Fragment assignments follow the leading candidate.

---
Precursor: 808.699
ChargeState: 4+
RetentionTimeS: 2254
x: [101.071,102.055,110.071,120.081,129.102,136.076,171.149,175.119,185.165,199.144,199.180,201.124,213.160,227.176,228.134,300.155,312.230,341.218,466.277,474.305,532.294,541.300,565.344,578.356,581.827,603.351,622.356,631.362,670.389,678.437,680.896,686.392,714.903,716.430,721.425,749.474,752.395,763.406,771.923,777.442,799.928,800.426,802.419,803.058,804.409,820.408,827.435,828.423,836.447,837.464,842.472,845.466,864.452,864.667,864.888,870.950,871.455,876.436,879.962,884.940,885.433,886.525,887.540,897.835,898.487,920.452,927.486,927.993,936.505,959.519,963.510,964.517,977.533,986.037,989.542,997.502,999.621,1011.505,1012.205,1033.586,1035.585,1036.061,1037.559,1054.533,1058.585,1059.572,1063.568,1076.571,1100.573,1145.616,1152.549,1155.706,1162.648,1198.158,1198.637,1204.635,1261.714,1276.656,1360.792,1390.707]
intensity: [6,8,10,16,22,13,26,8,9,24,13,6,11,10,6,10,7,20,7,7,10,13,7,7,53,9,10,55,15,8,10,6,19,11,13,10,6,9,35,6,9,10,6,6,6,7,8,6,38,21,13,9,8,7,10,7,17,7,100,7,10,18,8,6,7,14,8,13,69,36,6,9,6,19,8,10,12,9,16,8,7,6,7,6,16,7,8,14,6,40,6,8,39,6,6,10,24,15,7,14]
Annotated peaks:
m/z 466.277: y3 +YRK
m/z 565.344: y4 +V
m/z 678.437: y5 +L
m/z 749.474: y6 +A
m/z 886.525: y7 +H
m/z 999.621: y8 +I
m/z 1155.706: y10 +GV
m/z 578.356: y10++
m/z 686.392: y12++ +SE
m/z 714.903: y13++ +G
m/z 771.923: y14++ +N
m/z 836.447: y15++ +E
m/z 879.962: y16++ +S
m/z 936.505: y17++ +L
m/z 986.037: y18++ +V
m/z 1035.585: y19++ +V
m/z 1198.158: y22++ +PVE
m/z 897.835: y25+++ +PKA
m/z 199.144: b2 +VV
m/z 312.230: b3 +L
m/z 541.300: b5 +ND
m/z 1162.648: b11
m/z 581.827: b11++
m/z 1261.714: b12 +V
m/z 631.362: b12++
m/z 1360.792: b13 +V
m/z 680.896: b13++
m/z 845.466: b16++ +LSE
m/z 129.102: y1-H2O
m/z 763.406: y14-NH3++
m/z 827.435: y15-H2O++
m/z 870.950: y16-H2O++
m/z 871.455: y16-NH3++
m/z 927.486: y17-H2O++
m/z 927.993: y17-NH3++
m/z 977.533: y18-NH3++
m/z 1145.616: b11-NH3
m/z 622.356: b12-H2O++
m/z 171.149: a2
m/z 185.165: internal VL-CO
m/z 201.124: internal LS
m/z 213.160: internal VL
m/z 228.134: internal LN
m/z 102.055: immonium E
m/z 110.071: immonium H
m/z 136.076: immonium Y
Top hit: VVLNDPKAPVEVVLSENGSEGVIHALVYRK, very strong, 99%
Modifications: none; Elemental formula: C145H239N39O44; Monoisotopic mass: 3230.7663 Da; Intensity explained: 61%; Backbone bonds with an ion: 19 of 29; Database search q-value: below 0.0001; From protein: ATP-dependent zinc metalloprotease FtsH (ftsH, B2UMY1); Location: 66-95; Taxon: Akkermansia muciniphila; Measured neutral mass: 3230.767 Da; Order not shown by the fragments: N4-D5, P6-A8, P9-E11, S19-E20, G21-V22, Y28-K30
Apparently also in the isolation window: LLNMSVNEIELSVR/2 at m/z 808.94, with y1 175.119, b2 227.176, b3 341.218, y4 474.305, y5 603.351, y6 716.430, y8 959.519, y9 1058.585, y11 1276.656, y12 1390.707

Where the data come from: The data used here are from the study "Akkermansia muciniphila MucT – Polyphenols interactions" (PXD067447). Sample origin: Akkermansia muciniphila ATCC BAA-835. Recorded for this sample: strain: MucT (ATCC BAA-835); material: cells; medium: basal medium; treatment: vehicle control; time: 21 h. Cleavage enzyme: trypsin. Instrument: Orbitrap Exploris 480; fragmentation: HCD.